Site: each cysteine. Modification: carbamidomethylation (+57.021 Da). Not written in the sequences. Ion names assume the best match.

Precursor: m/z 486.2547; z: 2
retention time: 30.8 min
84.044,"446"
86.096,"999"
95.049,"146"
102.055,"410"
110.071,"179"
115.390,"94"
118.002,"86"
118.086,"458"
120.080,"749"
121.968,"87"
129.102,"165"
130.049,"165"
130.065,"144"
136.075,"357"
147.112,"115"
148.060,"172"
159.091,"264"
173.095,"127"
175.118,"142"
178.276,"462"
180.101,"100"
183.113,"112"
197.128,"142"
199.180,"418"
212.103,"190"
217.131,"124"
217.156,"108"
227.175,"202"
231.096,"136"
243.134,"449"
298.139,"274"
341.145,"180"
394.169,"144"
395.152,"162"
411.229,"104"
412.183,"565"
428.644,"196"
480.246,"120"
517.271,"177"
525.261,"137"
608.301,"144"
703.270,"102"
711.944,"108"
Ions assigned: 118.086 y1 +V | 217.156 y2 +V | 212.103 b2 +NP | 341.145 b3 +E | 412.183 b4 +A | 525.261 b5 +I | 394.169 b4-H2O | 395.152 b4-NH3 | 608.301 b6-H2O | 298.139 int PEA | 84.044 immonium E-H2O | 86.096 immonium L/I | 102.055 immonium E
Rank 1: NPEAITEVV
Confidence in the match: 99%
Theoretical neutral mass: 970.4971 Da | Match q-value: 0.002 | Protein: Stanniocalcin-1 (STC1, P52823) | Protein positions: 141-149 | Neutral mass: 970.495 Da | Cleavage: one end was not made by the enzyme

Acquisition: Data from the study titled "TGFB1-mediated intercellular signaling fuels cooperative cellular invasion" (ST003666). Sample organism: Homo sapiens. enzyme=trypsin. Spectra were acquired by HCD fragmentation; the instrument was Thermo Orbitrap Fusion Lumos Tribrid.